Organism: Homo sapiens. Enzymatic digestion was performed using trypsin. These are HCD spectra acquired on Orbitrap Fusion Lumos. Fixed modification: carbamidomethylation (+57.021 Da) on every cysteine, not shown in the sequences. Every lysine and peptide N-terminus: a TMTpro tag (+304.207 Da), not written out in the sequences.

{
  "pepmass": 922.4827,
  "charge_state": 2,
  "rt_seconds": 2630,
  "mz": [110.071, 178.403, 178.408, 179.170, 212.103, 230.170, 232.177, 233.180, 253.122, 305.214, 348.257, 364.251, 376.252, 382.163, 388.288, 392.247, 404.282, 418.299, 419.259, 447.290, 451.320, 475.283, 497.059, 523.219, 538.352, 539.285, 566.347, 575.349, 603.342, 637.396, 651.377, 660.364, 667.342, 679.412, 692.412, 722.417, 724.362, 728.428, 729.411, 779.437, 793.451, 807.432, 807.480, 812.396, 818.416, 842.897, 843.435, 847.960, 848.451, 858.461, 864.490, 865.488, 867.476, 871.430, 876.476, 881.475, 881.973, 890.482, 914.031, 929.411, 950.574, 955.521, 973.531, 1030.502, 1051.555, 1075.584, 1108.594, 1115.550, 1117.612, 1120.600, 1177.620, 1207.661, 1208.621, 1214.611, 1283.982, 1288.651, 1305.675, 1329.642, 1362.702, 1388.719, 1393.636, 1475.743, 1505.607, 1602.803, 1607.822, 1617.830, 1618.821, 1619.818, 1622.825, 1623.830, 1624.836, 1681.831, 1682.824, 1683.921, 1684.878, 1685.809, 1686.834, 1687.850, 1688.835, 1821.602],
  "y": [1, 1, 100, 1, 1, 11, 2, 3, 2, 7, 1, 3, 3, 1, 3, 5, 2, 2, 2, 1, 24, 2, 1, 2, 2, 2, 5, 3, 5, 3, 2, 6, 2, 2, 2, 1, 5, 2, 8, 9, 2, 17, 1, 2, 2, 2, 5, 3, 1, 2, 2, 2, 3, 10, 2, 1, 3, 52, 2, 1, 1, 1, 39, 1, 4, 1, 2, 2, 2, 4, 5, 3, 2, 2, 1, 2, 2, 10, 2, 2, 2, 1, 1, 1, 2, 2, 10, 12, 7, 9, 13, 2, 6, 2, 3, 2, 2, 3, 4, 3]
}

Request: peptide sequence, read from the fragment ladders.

Precursor record: m/z 922.4827 | charge 2+ | neutral mass 1842.951 Da.

y ladder from the C-terminus, baseline water + proton = 19.018:
y1 451.320: +432.302 = K(+304.21)
y2 566.347: +115.027 = D
y3 729.411: +163.064 = Y
y4 876.476: +147.065 = F
y5 973.531: +97.055 = P
y6 1120.600: +147.069 = F
y7 1177.620: +57.020 = G
y8 1305.675: +128.055 = Q
Going from the last y ion to the whole peptide (MH+): 538.28 = perhaps M(+15.99) + S, after taking off the terminal +304.21 (order unknown)

b series, read from the N-terminus, beginning at a proton (1.007):
b1 392.247: +391.240 = S with the terminal +304.21
b2 539.285: +147.038 = M(+15.99)
b3 667.342: +128.057 = Q
b4 724.362: +57.020 = G
b5 871.430: +147.068 = F
b7 1115.550: +244.120 = perhaps F + P, or L/I + M (order unknown)
b9 1393.636: +278.086 = perhaps D + Y, or M + M(+15.99) (order unknown)
From the last b ion to the whole peptide (MH+, less water): 432.31 = K(+304.21)

This spectrum was matched to SM(ox)QGFPFYDK, which has a computed mass of 1842.947 Da.

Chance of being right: 99%
Identified fragments:
305.214	whole tag
364.251	a1
392.247	b1
451.320	y1
475.283	b2-CH4SO
523.219	internal PFYD
539.285	b2
566.347	y2
603.342	b3-CH4SO
660.364	b4-CH4SO
667.342	b3
724.362	b4
729.411	y3
807.432	b5-CH4SO
843.435	a5
858.461	y4-H2O
871.430	b5
876.476	y4
890.482	precursor-CH4SO++
955.521	y5-H2O
973.531	y5
1051.555	b7-CH4SO
1115.550	b7
1120.600	y6
1177.620	y7
1214.611	b8-CH4SO
1288.651	y8-NH3
1305.675	y8
1329.642	b9-CH4SO
1388.719	y9-CH4SO
1393.636	b9